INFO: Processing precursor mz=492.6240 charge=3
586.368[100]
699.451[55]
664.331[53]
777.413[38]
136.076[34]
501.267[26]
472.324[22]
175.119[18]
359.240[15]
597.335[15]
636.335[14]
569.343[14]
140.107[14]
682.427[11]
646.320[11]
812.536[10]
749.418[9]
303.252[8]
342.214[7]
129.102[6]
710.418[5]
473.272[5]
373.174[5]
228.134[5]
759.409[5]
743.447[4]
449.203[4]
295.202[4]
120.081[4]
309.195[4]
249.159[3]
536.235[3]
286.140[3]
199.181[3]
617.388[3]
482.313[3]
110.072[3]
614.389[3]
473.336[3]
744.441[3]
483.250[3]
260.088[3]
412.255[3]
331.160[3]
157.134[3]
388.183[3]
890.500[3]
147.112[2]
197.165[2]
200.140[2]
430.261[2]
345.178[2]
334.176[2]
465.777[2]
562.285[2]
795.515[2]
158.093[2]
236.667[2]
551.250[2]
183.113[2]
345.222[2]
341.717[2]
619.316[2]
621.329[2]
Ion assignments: 175.119 = y(1) +R, 359.240 = y(2) +K(+56.03), 472.324 = y(3) +L, 236.667 = y(3)²⁺, 586.368 = y(4) +N, 699.451 = y(5) +I, 812.536 = y(6) +I, 331.160 = b(3) +KSD, 388.183 = b(4) +G, 501.267 = b(5) +I, 664.331 = b(6) +Y, 777.413 = b(7) +I, 890.500 = b(8) +I, 158.093 = y(1)-NH3, 342.214 = y(2)-NH3, 569.343 = y(4)-NH3, 682.427 = y(5)-NH3, 341.717 = y(5)-NH3²⁺, 795.515 = y(6)-NH3, 646.320 = b(6)-H2O, 759.409 = b(7)-H2O, 473.272 = a(5), 636.335 = a(6), 749.418 = a(7), 200.140 = internal-IN-CO, 228.134 = internal-IN, 260.088 = internal-SDG, 286.140 = internal-DGI, 334.176 = internal-GIY, 373.174 = internal-SDGI, 412.255 = internal-NLK(+56.03), 449.203 = internal-DGIY, 136.076 = imm Y
Candidates, best first: {"KSDGIYIINLK(+56.03)R": "90%"}
Chemical formula: C67H114N18O19
Calculated mass: 1474.8508 Da
Bond coverage: 9 of 11
Observed mass: 1474.850 Da
Order taken from the database: K1-D3

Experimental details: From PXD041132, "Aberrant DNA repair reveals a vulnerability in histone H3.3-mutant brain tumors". Sample organism: Homo sapiens. Experimental condition: strain: U2OS; material: cells (histone gel bands from total extract). Digestion was done with trypsin. Instrument: Q Exactive HF; fragmentation: HCD.